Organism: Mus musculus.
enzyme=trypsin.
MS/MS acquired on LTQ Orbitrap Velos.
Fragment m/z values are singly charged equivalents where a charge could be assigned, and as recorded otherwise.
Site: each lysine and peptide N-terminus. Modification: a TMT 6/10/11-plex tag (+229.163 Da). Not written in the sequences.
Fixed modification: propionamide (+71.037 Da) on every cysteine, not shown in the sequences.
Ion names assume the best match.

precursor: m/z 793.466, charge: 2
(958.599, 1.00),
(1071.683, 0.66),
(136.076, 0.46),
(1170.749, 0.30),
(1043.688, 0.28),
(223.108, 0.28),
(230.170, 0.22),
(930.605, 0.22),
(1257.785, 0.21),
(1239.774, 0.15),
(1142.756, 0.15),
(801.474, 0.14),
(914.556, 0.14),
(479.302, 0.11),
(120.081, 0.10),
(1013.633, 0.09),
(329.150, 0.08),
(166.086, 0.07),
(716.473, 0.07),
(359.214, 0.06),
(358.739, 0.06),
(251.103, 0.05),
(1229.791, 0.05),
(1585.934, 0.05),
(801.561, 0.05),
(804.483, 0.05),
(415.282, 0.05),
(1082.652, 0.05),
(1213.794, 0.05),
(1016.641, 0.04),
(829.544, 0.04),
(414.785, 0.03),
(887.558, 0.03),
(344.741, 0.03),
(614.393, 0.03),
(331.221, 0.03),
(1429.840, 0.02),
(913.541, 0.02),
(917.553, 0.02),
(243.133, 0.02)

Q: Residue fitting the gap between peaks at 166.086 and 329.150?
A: For a gap of 163.064, the match is tyrosine (Y), with residue mass 163.063.

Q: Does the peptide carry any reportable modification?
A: None to report.

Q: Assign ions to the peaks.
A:
ion	m/z
immonium F	120.08
immonium Y	136.08
y1	166.09
int. SY-CO	223.11
whole tag	230.17
int. LE	243.13
int. SY	251.10
y2	329.15
a1	331.22
b1	359.21
b2	716.47
a3	801.56
a4	930.61
b4	958.60
a5	1043.69
b5	1071.68
a6	1142.76
b6	1170.75
a7	1229.79
b7-H2O	1239.77
b7	1257.79
precursor	1585.93

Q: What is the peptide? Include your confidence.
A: EKLELVSYF, 99%

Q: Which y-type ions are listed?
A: y1 and y2.

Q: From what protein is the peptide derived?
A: 2',3'-cyclic-nucleotide 3'-phosphodiesterase (Cnp, P16330), residues 233 to 241.